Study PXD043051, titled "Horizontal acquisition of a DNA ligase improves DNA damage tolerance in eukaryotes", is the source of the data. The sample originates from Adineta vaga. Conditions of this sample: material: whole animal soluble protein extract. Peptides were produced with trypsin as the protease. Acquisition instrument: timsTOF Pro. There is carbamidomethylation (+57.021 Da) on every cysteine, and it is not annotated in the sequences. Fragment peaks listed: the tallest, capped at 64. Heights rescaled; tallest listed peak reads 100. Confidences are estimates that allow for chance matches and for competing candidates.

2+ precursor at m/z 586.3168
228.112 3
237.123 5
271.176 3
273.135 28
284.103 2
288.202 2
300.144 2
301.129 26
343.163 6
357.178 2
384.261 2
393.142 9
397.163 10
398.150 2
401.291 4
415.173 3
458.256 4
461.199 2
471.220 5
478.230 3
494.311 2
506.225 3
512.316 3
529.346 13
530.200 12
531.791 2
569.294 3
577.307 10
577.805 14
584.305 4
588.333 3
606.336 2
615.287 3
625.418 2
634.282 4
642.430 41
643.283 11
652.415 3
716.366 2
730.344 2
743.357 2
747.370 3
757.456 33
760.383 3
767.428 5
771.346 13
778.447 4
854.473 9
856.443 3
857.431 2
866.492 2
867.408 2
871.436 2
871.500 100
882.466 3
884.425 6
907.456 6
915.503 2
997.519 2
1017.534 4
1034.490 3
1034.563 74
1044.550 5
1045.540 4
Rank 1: HYNDIQILR (prob. 0.99)
Mods: none
Chemical formula: C52H82N16O15
Theoretical neutral mass: 1170.6146 Da
Precursor error: +3.8 ppm
Matched intensity: 82%
Backbone bonds with an ion: 8 of 8
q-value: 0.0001
Order taken from the database: none
Fragment matches: y2 288.202, y3 401.291, y4 529.346, y5 642.430, y6 757.456, y7 871.500, y8 1034.563, b2 301.129, b3 415.173, b4 530.200, b5 643.283, b6 771.346, b7 884.425, b8 997.519, y2-NH3 271.176, y3-NH3 384.261, y4-NH3 512.316, y7-NH3 854.473, y8-NH3 1017.534, b3-H2O 397.163, b3-NH3 398.150, b7-NH3 867.408, a2 273.135, a5 615.287, p-H2O^2+ 577.307, p-NH3^2+ 577.805, int(NDI) 343.163, int(DIQ) 357.178, int(YND) 393.142, int(NDIQ) 471.220, int(YNDI) 506.225